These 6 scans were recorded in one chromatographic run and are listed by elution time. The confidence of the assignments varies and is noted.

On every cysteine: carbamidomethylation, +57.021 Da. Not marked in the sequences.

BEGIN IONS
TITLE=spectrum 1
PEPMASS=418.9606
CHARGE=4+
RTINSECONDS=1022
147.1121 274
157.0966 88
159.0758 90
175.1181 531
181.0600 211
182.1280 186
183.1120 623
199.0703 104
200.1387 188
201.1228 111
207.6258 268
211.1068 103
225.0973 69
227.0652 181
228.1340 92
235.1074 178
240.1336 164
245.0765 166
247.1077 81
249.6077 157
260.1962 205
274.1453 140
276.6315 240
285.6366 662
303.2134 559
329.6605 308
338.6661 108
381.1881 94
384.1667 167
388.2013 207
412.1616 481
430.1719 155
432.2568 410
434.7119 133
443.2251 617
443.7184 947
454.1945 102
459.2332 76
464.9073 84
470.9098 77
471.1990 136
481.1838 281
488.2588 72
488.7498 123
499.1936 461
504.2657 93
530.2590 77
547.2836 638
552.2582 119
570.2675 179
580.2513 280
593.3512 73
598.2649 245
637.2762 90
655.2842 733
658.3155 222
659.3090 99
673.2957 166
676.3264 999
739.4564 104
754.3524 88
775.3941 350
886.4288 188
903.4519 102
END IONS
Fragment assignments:
y1 +R	175.1181
y2 +K	303.2134
y4 +ED	547.2836
y4²⁺	274.1453
y5 +E	676.3264
y5²⁺	338.6661
y6 +V	775.3941
y6²⁺	388.2013
y7 +Q	903.4519
y4-NH3	530.2590
y5-H2O	658.3155
y5-H2O²⁺	329.6605
y7-NH3	886.4288
y7-H2O²⁺	443.2251
y7-NH3²⁺	443.7184
Likeliest peptide: EFHSIGVQVEEDKR (90%)
Error: -5.0 ppm; Share of listed intensity explained: 39%

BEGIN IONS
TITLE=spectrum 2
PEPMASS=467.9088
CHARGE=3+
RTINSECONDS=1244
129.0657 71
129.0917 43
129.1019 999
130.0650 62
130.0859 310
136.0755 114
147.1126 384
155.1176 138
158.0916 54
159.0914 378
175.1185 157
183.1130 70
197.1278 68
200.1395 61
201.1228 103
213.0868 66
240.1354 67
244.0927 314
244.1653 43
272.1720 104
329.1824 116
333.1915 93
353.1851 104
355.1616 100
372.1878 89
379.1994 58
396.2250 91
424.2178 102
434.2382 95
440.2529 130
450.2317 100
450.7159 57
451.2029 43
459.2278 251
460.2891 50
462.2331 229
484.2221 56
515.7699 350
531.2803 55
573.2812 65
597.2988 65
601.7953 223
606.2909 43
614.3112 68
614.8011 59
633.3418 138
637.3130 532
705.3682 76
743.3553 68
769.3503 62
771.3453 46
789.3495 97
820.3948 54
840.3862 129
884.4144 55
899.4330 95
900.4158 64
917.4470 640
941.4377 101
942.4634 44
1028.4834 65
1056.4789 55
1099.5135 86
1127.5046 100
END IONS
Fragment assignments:
y1 +K	147.1126
y2 +W	333.1915
y3 +T	434.2382
y5 +RD	705.3682
y5²⁺	353.1851
y6 +D	820.3948
y7 +P	917.4470
y7²⁺	459.2278
y8²⁺ +L	515.7699
y9²⁺ +D	573.2812
y10²⁺ +G	601.7953
y11²⁺ +A	637.3130
b2 +KA	200.1395
b4 +GD	372.1878
y1-H2O	129.1019
y1-NH3	130.0859
y7-H2O	899.4330
y7-NH3	900.4158
y7-NH3²⁺	450.7159
b2-NH3	183.1130
b3-NH3	240.1354
b4-NH3	355.1616
prec-NH3³⁺	462.2331
AG internal	129.0657
PD internal	213.0868
AGD internal	244.0927
PDRDTW internal	771.3453
imm W	159.0914
Likeliest peptide: KAGDLPDRDTWK (99%)
Error: -0.2 ppm; Share of listed intensity explained: 67%

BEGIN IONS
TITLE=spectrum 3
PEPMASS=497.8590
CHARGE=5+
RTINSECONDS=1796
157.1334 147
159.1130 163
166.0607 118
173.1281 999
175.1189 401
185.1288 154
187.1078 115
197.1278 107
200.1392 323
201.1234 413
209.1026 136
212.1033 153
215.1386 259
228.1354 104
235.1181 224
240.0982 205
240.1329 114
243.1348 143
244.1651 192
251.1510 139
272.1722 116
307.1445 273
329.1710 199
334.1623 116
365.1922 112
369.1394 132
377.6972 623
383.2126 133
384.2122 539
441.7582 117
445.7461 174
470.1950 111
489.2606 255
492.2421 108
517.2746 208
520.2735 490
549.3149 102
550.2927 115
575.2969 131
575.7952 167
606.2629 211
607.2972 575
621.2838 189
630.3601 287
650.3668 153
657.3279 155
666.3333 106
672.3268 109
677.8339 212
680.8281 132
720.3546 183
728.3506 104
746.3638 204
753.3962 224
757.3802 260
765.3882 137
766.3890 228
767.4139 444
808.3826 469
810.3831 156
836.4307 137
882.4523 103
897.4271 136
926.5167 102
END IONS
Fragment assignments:
y1 +R	175.1189
y3 +AH	383.2126
y4 +H	520.2735
y5 +H	657.3279
y5²⁺	329.1710
y6²⁺ +P	377.6972
y15²⁺	897.4271
b2 +SL	201.1234
y12-NH3²⁺	728.3506
a2	173.1281
a3	244.1651
PHQQD internal	606.2629
Likeliest peptide: SLALVAHTGYLPHQQDPHHAHR (90%)
Error: +2.5 ppm; Share of listed intensity explained: 29%

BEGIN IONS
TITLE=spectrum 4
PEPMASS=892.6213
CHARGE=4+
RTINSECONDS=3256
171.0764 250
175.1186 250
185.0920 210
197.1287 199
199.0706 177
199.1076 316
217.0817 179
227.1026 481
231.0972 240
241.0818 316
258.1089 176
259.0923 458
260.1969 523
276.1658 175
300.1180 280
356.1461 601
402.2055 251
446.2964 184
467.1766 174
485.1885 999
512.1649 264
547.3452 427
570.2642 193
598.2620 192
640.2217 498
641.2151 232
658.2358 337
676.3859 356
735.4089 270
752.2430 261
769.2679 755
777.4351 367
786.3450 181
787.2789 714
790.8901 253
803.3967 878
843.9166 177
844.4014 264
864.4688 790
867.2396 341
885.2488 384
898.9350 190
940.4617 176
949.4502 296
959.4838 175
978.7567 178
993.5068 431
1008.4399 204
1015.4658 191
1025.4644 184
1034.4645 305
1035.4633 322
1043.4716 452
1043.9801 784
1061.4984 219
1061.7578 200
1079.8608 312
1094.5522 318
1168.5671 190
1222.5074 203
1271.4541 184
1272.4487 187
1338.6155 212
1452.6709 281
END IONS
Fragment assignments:
y2 +LK	260.1969
y4 +SV	446.2964
y5 +T	547.3452
y6 +E	676.3859
y7 +T	777.4351
y8 +S	864.4688
y9 +E	993.5068
y10 +T	1094.5522
y12 +DE	1338.6155
y13 +N	1452.6709
y14²⁺ +K	790.8901
y16²⁺ +SE	898.9350
y17²⁺ +T	949.4502
y19²⁺ +GM	1043.4716
b2 +ES	217.0817
b7	885.2488
y19-H2O²⁺	1034.4645
b2-H2O	199.0706
b6-H3PO4	658.2358
b7-H3PO4	787.2789
b7-H2O	867.2396
b11-H3PO4	1271.4541
EPE internal	356.1461
EPEE internal	485.1885
y19²⁺+i	1043.9801
b11-H3PO4+i	1272.4487
Likeliest peptide: ESES[Phospho]DQEPEEEIGMTSEKNDETESTETSVLK (85%); else ES[Phospho]ESDQEPEEEIGMTSEKNDETESTETSVLK (10%)
Too few site-determining ions to place the modification firmly.
Error: +1.6 ppm; Share of listed intensity explained: 49%

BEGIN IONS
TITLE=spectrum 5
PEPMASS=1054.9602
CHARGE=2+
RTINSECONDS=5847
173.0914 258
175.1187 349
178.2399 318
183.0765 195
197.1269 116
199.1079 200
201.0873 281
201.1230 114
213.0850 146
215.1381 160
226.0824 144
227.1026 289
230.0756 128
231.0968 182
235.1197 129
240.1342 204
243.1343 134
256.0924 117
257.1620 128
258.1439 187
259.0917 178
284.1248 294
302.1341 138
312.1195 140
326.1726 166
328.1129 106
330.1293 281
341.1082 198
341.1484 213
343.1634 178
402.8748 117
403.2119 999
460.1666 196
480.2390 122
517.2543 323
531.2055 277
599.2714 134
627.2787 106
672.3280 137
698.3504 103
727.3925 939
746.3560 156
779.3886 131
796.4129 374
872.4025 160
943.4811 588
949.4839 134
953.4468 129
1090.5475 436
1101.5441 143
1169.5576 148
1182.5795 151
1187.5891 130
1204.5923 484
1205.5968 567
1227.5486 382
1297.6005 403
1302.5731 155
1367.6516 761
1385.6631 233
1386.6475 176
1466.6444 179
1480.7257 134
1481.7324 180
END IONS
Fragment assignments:
y1 +R	175.1187
y3 +PM	403.2119
y4 +N	517.2543
y6 +PL	727.3925
y10	1302.5731
b2 +AT	173.0914
b3 +E	302.1341
b5 +ND	531.2055
y7-H3PO4	796.4129
y8-H3PO4	943.4811
y9-H3PO4	1090.5475
y10-H3PO4	1204.5923
y11-H3PO4	1367.6516
y12-H3PO4	1480.7257
b3-H2O	284.1248
TE-H2O internal	213.0850
ND internal	230.0756
TE internal	231.0968
NDI internal	343.1634
TEND internal	460.1666
y10-H3PO4+i	1205.5968
y12-H3PO4+i	1481.7324
Likeliest peptide: ATENDIYNFFS[Phospho]PLNPMR (99%)
Error: -0.8 ppm; Share of listed intensity explained: 52%

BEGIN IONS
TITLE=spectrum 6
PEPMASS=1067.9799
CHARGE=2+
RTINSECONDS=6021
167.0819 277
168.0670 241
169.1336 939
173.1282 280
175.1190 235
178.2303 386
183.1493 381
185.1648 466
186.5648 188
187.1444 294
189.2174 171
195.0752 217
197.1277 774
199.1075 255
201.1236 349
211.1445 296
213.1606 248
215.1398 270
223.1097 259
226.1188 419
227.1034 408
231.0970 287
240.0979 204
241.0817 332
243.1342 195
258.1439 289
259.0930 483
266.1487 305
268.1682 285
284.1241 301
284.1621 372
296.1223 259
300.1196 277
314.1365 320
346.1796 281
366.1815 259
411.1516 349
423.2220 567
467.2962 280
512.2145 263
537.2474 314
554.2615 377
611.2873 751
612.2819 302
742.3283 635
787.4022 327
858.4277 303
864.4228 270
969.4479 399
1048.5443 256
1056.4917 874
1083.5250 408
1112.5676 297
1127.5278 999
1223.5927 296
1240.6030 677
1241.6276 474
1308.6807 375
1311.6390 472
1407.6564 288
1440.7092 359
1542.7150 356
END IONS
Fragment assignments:
y3 +FEK	423.2220
y4 +M	554.2615
y5 +G	611.2873
y6 +M	742.3283
y8 +NL	969.4479
y9 +S	1056.4917
y10 +A	1127.5278
y11 +L	1240.6030
y12 +A	1311.6390
b2 +VP	197.1277
y2-H2O	258.1439
y11-NH3	1223.5927
y11-NH3²⁺	612.2819
b3-H3PO4	266.1487
a2	169.1336
TE internal	231.0970
Likeliest peptide: VPS[Phospho]TETEALASNLMGMFEK (45%); else VPST[Phospho]ETEALASNLMGMFEK (45%); else VPSTET[Phospho]EALASNLMGMFEK (10%)
Too few site-determining ions to place the modification firmly.

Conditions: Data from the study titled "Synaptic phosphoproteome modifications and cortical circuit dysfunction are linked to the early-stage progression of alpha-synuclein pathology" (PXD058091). In terms of species, the sample is from Mus musculus. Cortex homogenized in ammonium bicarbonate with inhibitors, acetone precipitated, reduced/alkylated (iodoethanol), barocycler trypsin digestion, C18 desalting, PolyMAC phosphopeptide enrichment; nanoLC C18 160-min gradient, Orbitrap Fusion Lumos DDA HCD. The sample: strain: C57; material: sensorimotor cortex homogenate; treatment: alpha-synuclein preformed fibrils; time: 3 months post-injection; extract: phosphopeptide enrichment (PolyMAC). Protease used: trypsin. Acquired on Orbitrap Fusion Lumos with HCD.